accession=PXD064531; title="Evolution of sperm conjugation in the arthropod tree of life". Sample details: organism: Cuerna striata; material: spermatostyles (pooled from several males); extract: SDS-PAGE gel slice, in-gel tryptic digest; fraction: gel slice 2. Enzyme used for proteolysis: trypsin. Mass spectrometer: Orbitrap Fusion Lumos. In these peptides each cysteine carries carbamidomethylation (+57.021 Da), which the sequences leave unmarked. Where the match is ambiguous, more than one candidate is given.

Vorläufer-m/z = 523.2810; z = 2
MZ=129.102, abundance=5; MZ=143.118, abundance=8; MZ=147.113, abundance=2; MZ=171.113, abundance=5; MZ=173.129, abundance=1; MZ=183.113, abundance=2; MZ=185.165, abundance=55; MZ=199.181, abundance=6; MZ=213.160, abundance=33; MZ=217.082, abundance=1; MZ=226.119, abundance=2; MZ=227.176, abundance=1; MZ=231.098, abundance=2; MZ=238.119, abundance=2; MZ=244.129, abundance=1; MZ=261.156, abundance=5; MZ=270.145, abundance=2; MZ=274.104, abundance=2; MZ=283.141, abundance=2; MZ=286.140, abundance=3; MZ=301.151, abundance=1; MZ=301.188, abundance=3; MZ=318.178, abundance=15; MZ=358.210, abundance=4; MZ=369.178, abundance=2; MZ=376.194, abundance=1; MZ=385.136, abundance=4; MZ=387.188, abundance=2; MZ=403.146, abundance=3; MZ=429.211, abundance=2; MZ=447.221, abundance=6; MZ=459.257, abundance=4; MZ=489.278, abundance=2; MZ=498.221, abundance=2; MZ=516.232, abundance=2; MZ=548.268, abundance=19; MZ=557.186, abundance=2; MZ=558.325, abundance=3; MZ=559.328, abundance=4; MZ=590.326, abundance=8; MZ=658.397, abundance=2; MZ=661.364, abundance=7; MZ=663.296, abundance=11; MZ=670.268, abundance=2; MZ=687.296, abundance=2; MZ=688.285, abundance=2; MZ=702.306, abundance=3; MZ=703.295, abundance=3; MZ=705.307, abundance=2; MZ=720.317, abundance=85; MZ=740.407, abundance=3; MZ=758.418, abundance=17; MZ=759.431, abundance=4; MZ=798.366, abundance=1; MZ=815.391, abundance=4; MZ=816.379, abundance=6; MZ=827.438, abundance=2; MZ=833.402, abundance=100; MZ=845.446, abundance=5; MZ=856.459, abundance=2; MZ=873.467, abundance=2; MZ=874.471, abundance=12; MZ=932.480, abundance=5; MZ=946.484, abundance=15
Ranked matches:
- VLIGDTEGNK: very high
Modifications: none
Molecular formula: C44H76N12O17
Theoretical neutral mass: 1044.5451 Da
Share of listed intensity explained: 73%
Cleavages seen: 9 of 9
Interpreted peaks: y8+ at 833.402, y7+ at 720.317, a2+ at 185.165, b2+ at 213.160, y5+ at 548.268, y3+ at 318.178, y9+ at 946.484, y6+ at 663.296, int. LI-CO at 199.181, y4+ at 447.221, y8-NH3+ at 816.379, y1-H2O+ at 129.102, y2+ at 261.156, y8-H2O+ at 815.391, int. GDTE at 403.146, y7-NH3+ at 703.295, y7-H2O+ at 702.306, y4-H2O+ at 429.211, y1+ at 147.113, int. TE at 231.098, int. GDT at 274.104, y3-NH3+ at 301.151, y2-NH3+ at 244.129, int. LI at 227.176, int. DT at 217.082
Likely co-fragmented peptide: AVDTVVTGPGK, charge 2, m/z 522.29; its peaks: b2+ at 171.113, b3+ at 286.140, y3+ at 301.188, y4+ at 358.210, b4+ at 387.188, y5+ at 459.257, y6+ at 558.325, y9+ at 873.467